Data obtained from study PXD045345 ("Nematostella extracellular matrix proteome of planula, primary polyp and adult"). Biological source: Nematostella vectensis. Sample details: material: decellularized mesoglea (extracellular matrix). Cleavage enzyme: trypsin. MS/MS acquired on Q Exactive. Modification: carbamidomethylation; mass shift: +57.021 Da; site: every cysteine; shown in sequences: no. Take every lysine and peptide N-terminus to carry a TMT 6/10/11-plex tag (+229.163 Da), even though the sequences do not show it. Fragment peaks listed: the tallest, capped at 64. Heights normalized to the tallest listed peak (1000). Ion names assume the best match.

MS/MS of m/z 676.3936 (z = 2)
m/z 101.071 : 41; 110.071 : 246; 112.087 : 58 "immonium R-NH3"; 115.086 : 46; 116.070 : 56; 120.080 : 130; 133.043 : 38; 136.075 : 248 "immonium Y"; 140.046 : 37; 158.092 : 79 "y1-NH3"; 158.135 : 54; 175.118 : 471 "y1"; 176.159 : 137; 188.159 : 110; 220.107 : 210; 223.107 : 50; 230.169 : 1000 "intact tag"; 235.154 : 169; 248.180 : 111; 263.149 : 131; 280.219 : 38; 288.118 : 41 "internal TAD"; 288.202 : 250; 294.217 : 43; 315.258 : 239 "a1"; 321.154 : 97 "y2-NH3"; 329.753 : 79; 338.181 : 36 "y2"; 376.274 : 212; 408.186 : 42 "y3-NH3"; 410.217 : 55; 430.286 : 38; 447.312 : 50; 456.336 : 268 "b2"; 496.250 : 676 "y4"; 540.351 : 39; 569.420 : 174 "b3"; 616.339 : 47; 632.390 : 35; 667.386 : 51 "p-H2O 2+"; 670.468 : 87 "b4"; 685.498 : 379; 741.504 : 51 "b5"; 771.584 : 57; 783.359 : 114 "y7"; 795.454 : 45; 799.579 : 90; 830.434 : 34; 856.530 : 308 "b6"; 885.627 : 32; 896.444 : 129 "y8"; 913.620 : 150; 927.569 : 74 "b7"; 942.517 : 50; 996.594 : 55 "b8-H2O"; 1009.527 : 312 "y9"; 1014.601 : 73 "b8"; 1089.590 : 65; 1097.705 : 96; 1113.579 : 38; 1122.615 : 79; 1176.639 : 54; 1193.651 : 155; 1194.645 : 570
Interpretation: ILITADASYR (confident, 99%)
Modified residues: only the fixed ones | Formula: C58[13C]4H103N14[15N]O18 | Theoretical neutral mass: 1350.7710 Da | Explained intensity: 52% | Precursor neutral mass: 1350.773 Da | Order not fixed by the main ion series: none